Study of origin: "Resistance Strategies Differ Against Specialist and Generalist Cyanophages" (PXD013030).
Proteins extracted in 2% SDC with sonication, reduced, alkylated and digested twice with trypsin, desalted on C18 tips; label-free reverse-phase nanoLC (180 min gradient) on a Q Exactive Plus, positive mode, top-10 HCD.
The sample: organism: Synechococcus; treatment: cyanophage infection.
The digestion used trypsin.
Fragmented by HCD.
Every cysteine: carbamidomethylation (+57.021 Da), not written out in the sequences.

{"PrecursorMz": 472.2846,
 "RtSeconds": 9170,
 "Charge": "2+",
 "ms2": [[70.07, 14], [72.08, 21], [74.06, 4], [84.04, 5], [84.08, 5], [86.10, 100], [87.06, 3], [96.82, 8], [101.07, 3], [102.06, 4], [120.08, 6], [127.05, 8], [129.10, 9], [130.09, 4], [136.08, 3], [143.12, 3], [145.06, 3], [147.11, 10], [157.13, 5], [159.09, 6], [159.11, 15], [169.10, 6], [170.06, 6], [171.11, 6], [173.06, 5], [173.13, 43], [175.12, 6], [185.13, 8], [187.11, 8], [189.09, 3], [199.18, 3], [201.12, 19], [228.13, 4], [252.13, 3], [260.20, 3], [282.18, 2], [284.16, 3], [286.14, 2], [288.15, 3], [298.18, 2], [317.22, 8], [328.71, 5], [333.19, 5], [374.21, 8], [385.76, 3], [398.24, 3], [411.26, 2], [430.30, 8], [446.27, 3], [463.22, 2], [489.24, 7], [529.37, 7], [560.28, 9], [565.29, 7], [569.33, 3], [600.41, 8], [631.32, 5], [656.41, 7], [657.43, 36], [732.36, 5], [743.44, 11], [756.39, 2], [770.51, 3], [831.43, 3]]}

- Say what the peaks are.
  70.07 -> Imm-P | 84.08 -> Imm-K-NH3 | 86.10 -> Imm-L/I | 129.10 -> y1-H2O | 130.09 -> y1-NH3 | 147.11 -> y1 | 159.09 -> Imm-W | 173.13 -> a2 | 201.12 -> b2 | 288.15 -> b3 | 298.18 -> internal LSP | 328.71 -> y5++ | 333.19 -> y2 | 411.26 -> internal LSPL | 446.27 -> y3 | 656.41 -> y5 | 743.44 -> y6

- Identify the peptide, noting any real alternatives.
  #1 SLSPLLWK, probability 0.95

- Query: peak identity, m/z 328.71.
  m/z 328.71 represents y5++, namely the last 5 residues (PLLWK), charge 2+.

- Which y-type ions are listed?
  y1, y2, y3, y5 and y6.

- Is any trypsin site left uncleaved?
  Zero missed sites.